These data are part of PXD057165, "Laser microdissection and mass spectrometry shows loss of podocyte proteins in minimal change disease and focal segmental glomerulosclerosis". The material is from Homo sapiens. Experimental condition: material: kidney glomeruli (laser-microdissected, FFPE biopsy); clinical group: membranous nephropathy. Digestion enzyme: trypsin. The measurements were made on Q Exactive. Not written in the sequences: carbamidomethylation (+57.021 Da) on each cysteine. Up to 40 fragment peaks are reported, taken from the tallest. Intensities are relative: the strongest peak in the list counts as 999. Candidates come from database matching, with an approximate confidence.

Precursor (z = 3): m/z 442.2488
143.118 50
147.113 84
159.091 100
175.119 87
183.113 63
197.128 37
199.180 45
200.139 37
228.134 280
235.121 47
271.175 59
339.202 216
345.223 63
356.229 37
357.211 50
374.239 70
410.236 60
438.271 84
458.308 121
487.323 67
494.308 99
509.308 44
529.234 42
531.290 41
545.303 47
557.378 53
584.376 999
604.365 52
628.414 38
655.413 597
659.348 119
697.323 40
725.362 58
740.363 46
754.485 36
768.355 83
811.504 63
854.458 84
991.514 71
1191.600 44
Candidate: GREEGPAAVIVAR, probability 90%
Mods: none; Precursor mass error: -1.0 ppm; Explained intensity: 14%; Cleavages seen: 6 of 12; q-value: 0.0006; Protein's organism: Homo sapiens; Observed mass: 1323.725 Da
Annotation:
143.118 50 ?
147.113 84 ?
159.091 100 ?
175.119 87 y1
183.113 63 ?
197.128 37 ?
199.180 45 ?
200.139 37 ?
228.134 280 ?
235.121 47 ?
271.175 59 ?
339.202 216 ?
345.223 63 y3
356.229 37 ?
357.211 50 ?
374.239 70 ?
410.236 60 ?
438.271 84 ?
458.308 121 y4
487.323 67 ?
494.308 99 ?
509.308 44 ?
529.234 42 b5
531.290 41 b11-H2O++
545.303 47 ?
557.378 53 y5
584.376 999 ?
604.365 52 ?
628.414 38 y6
655.413 597 ?
659.348 119 ?
697.323 40 b7
725.362 58 ?
740.363 46 a8
754.485 36 ?
768.355 83 b8
811.504 63 ?
854.458 84 ?
991.514 71 ?
1191.600 44 ?